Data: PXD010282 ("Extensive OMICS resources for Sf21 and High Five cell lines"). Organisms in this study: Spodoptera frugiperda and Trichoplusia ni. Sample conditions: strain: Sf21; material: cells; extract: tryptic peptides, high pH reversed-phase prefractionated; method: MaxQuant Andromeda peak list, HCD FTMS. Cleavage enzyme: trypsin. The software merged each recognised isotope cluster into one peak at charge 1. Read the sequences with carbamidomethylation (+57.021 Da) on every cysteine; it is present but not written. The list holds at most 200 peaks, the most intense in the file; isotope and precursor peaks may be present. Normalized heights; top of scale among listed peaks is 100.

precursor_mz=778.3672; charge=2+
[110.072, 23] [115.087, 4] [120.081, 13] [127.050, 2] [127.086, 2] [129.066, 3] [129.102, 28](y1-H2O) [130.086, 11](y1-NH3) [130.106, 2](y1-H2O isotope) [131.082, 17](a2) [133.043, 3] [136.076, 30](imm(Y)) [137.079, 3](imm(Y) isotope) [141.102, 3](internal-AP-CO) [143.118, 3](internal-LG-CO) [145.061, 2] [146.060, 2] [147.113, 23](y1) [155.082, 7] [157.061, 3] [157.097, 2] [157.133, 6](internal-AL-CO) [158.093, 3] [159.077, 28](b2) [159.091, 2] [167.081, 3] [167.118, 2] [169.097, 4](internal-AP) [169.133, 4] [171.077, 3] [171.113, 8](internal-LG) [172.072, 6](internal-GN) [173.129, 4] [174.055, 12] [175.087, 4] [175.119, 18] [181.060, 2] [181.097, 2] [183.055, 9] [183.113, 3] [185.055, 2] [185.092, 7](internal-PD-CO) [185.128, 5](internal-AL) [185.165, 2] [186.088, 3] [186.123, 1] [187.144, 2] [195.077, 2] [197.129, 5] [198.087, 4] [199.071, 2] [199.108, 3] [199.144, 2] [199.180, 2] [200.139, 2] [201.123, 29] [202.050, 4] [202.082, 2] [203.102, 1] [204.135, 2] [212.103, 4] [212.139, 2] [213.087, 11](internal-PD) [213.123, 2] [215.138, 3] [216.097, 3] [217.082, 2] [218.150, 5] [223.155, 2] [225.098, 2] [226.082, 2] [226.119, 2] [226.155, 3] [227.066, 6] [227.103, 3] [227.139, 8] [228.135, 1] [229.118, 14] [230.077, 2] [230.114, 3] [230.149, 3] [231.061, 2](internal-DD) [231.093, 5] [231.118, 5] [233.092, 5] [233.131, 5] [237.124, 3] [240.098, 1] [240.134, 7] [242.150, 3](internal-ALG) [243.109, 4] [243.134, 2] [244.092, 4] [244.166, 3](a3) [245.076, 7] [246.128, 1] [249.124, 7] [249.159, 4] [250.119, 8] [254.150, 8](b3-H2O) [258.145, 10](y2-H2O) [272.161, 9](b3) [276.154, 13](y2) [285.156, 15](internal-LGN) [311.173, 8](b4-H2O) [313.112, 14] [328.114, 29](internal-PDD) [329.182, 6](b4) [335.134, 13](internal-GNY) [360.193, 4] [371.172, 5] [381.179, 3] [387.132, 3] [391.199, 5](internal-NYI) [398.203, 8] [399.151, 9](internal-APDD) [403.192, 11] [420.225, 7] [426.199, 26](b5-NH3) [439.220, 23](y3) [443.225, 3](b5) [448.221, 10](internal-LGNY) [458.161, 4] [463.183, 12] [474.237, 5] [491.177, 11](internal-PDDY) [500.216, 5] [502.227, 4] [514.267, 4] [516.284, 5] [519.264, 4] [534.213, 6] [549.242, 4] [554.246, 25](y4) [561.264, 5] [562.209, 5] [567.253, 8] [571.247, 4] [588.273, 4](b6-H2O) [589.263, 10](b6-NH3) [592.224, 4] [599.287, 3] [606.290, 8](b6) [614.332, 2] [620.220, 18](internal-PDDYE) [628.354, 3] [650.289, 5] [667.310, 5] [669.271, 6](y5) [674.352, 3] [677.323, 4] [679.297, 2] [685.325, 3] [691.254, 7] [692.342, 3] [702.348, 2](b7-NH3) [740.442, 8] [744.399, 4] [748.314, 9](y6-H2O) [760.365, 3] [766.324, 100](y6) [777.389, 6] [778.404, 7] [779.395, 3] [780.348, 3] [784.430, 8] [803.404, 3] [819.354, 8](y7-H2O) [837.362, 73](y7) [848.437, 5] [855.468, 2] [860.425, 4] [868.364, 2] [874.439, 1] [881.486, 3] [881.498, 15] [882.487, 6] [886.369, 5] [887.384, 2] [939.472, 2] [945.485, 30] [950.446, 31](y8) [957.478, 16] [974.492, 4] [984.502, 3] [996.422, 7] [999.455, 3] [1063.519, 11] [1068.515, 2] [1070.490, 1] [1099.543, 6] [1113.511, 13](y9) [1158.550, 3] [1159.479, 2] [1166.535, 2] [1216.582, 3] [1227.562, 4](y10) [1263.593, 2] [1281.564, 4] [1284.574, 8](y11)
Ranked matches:
* SALGNYIAPDDYEK [confident]
Modifications: none; Elemental formula: C69H102N16O25; Bonds covered: 12 of 13; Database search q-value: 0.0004; Measured neutral mass: 1554.720 Da; Order not shown by the fragments: S1-A2